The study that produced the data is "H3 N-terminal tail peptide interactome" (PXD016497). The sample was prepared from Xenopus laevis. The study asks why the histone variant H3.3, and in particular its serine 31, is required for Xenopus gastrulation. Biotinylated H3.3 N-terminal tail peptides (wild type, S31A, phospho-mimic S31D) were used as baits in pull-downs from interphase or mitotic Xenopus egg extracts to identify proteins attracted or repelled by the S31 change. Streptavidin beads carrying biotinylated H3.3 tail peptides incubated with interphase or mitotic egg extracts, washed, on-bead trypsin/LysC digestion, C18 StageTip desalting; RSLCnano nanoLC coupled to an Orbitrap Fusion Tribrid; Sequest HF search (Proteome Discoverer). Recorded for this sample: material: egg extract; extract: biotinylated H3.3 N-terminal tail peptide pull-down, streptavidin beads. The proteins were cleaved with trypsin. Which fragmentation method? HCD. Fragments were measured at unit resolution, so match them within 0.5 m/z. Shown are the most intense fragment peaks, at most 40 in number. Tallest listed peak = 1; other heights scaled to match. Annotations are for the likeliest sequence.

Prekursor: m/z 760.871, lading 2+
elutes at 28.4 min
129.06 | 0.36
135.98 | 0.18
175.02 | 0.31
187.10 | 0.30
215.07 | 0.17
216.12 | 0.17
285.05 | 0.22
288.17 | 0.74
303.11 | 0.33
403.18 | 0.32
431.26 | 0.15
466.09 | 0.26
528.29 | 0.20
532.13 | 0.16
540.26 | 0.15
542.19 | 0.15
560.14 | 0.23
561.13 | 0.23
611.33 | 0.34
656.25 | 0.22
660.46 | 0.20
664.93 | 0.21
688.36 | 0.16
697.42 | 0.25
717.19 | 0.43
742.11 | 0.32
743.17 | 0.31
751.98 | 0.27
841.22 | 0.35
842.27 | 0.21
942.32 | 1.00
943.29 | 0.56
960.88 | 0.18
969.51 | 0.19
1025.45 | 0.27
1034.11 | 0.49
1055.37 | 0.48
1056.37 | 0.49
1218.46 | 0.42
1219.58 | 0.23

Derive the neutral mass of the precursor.
Multiplying (m/z − 1.00728) by 2 gives a neutral mass of 1519.727 Da.

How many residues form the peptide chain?
13 residues long.

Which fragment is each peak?
y2 (288.17), y3 (403.18), y4 (540.26), y5 (611.33), y7 (841.22), y8 (942.32), y9 (1055.37), y9^2 (528.29), y10 (1218.46), y12^2 (717.19), b3 (303.11), b4 (466.09), b3-H2O (285.05), b5-H2O (561.13), y1 or b2 (175.02), y11-H2O^2 or b12-H2O^2 (664.93), prec-H2O^2 (751.98), Y immonium (135.98), y7 iso1 (842.27), y8 iso1 (943.29), y10 iso1 (1219.58)

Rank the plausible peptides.
- SSQYLTETAHDLR - 99%